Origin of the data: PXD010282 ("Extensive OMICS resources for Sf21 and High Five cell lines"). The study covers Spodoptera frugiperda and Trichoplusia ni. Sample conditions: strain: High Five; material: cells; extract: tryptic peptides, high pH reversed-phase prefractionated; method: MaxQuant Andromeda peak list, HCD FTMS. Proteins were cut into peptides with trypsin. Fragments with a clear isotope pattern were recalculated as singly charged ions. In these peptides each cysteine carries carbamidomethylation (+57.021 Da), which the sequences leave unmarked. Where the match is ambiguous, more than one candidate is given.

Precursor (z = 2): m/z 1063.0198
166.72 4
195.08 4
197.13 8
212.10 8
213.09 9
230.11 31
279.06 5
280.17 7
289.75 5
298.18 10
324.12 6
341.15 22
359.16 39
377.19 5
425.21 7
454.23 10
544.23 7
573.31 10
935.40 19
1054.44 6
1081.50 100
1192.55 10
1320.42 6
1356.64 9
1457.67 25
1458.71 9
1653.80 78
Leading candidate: QTELPVTFQPETTDIYDK
Est. probability: 0.90
Modifications: none; Molecular formula: C95H145N21O34; Precursor error: -0.6 ppm; Matched intensity: 82%; Cleavages seen: 7 of 17; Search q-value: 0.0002; Species: Trichoplusia ni
Explained peaks: internal PV at 197.13, b2-H2O at 212.10, b2-NH3 at 213.09, b2 at 230.11, internal PVT-H2O at 280.17, internal PVT at 298.18, b3-H2O at 341.15, b3 at 359.16, y3 at 425.21, b4-H2O at 454.23, internal PETTD at 544.23, y9 at 1081.50, y10-NH3 at 1192.55, y11 at 1356.64, y12 at 1457.67, y14 at 1653.80